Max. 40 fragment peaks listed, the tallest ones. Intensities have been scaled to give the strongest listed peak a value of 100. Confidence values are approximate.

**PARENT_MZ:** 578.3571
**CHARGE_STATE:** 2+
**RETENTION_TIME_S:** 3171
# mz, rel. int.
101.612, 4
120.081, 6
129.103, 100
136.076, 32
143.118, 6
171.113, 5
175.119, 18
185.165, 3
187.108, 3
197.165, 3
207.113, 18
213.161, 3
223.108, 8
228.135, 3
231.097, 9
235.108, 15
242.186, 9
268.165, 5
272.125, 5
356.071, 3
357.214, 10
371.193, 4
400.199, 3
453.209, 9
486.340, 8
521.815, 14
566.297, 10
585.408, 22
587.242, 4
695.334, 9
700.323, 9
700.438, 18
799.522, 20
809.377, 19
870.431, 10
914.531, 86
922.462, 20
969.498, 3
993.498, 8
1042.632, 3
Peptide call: LKDVDVLVVR (secure)
Modifications: none | Matched intensity: 34% | Cleavages seen: 7 of 9 | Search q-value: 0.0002 | Neutral mass: 1154.700 Da
Fragment assignments:
y1 175.119
b2 242.186
b3 357.214
y4 486.340
y9^2 521.815
y5 585.408
y6 700.438
y8 914.531
y9 1042.632
Probable co-eluting peptide: YALNEIYDR (2+, m/z 578.79): b2 235.108, y3 453.209, y4 566.297, y5 695.334, y6 809.377, y7 922.462, y8 993.498

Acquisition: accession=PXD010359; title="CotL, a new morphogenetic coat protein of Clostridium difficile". Species of origin: Clostridioides difficile 630. The sample: strain: 630; material: spores; extract: total spore proteins, urea 8 M. Enzyme used for proteolysis: trypsin. Note that the data were acquired on Q Exactive HF with HCD fragmentation.